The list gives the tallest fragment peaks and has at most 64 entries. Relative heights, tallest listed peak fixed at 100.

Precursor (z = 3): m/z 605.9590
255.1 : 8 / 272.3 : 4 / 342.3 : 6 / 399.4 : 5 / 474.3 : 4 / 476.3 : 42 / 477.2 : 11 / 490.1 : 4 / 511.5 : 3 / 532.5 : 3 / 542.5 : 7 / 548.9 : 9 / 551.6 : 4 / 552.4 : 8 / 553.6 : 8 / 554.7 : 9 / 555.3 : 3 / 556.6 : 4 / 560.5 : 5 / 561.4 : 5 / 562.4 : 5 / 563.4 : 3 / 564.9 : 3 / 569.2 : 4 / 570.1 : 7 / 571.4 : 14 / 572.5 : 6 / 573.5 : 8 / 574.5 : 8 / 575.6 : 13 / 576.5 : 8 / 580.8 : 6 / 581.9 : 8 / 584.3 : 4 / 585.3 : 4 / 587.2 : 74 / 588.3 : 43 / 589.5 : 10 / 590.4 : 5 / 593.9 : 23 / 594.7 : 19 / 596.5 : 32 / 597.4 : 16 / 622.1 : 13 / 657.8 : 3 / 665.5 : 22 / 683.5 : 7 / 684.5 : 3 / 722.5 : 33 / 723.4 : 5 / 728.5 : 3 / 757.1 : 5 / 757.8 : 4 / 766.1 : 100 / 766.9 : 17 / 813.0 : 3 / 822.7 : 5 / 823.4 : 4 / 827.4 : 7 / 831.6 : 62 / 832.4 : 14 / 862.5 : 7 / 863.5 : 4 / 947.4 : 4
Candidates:
* GPMSNSTGGTENPSVRPK | high
Modified residues: none | Elemental formula: C73H122N24O28S | Monoisotopic mass: 1814.8581 Da | Precursor mass error: -1.6 ppm | Bonds covered: 8 of 17 | Order not fixed by the main ion series: G8-N12, P13-K18
Labelled peaks:
255.1 : 8 = ? / 272.3 : 4 = ? / 342.3 : 6 = ? / 399.4 : 5 = ? / 474.3 : 4 = ? / 476.3 : 42 = ? / 477.2 : 11 = ? / 490.1 : 4 = ? / 511.5 : 3 = ? / 532.5 : 3 = ? / 542.5 : 7 = ? / 548.9 : 9 = ? / 551.6 : 4 = ? / 552.4 : 8 = ? / 553.6 : 8 = ? / 554.7 : 9 = y16+++ / 555.3 : 3 = ? / 556.6 : 4 = ? / 560.5 : 5 = ? / 561.4 : 5 = ? / 562.4 : 5 = ? / 563.4 : 3 = ? / 564.9 : 3 = ? / 569.2 : 4 = ? / 570.1 : 7 = ? / 571.4 : 14 = y11++ / 572.5 : 6 = ? / 573.5 : 8 = ? / 574.5 : 8 = b6 / 575.6 : 13 = ? / 576.5 : 8 = ? / 580.8 : 6 = ? / 581.9 : 8 = ? / 584.3 : 4 = ? / 585.3 : 4 = ? / 587.2 : 74 = y17+++ / 588.3 : 43 = ? / 589.5 : 10 = ? / 590.4 : 5 = ? / 593.9 : 23 = ? / 594.7 : 19 = ? / 596.5 : 32 = ? / 597.4 : 16 = ? / 622.1 : 13 = y12++ / 657.8 : 3 = ? / 665.5 : 22 = y13++ / 683.5 : 7 = y6 / 684.5 : 3 = y6 iso1 / 722.5 : 33 = y14++ / 723.4 : 5 = ? / 728.5 : 3 = ? / 757.1 : 5 = ? / 757.8 : 4 = ? / 766.1 : 100 = y15++ / 766.9 : 17 = ? / 813.0 : 3 = ? / 822.7 : 5 = ? / 823.4 : 4 = ? / 827.4 : 7 = ? / 831.6 : 62 = y16++ / 832.4 : 14 = ? / 862.5 : 7 = ? / 863.5 : 4 = ? / 947.4 : 4 = ?

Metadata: Derived from Magallana gigas. Experimental condition: material: gill mitochondria; extract: phosphoprotein-enriched mitochondrial proteins. The protease here was trypsin. Fragment tolerance: 0.5 m/z.